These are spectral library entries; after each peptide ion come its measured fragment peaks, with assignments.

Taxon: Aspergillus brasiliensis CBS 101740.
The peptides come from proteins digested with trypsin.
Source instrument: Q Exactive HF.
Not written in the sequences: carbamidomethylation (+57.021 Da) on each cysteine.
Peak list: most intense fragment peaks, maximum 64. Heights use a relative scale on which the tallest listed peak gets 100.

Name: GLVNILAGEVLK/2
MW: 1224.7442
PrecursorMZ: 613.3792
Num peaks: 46
86.097 100 imm(L/I)
86.256 13
88.040 13
101.072 12
102.056 13 imm(E)
107.748 14
120.081 44
121.634 10
129.103 22 y(1)-H2O
130.065 13
130.086 20 y(1)-NH3
136.075 19
138.399 11
141.103 16
143.118 46 a(2)
147.113 42 y(1)
166.374 10
169.097 21
170.060 10
171.113 35 b(2)
175.120 12
185.167 10
186.123 53 int(VN-CO)
199.180 10
200.138 20 int(NI-CO)
211.884 9
214.119 37 int(VN)
225.161 14
228.134 15 int(NI)
260.197 18 y(2)
270.183 23 b(3)
357.071 21
358.069 14
485.093 11
545.331 20 y(5)
555.348 17
616.365 37 y(6)
696.844 12
729.454 75 y(7)
739.872 14
747.893 15
794.413 12
803.414 13
811.926 14
842.526 16 y(8)
956.574 48 y(9)
Confidence in the match: 0.99

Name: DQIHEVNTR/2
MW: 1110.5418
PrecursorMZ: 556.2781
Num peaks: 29
86.097 29 imm(L/I)
86.244 12
110.072 65 imm(H)
113.283 11
126.254 12
129.102 27
133.061 27
147.113 13
175.119 35 y(1)
191.085 38
219.080 19
244.092 100 b(2)
375.331 11
378.194 77 y(6) 2+
395.819 12
434.736 15 y(7) 2+
487.221 13
489.278 38 y(4)
490.257 12
548.256 12
618.320 53 y(5)
705.346 14
754.381 10
755.378 72 y(6)
831.230 11
868.456 21 y(7)
891.415 16
892.413 32
963.451 16
Confidence in the match: 0.99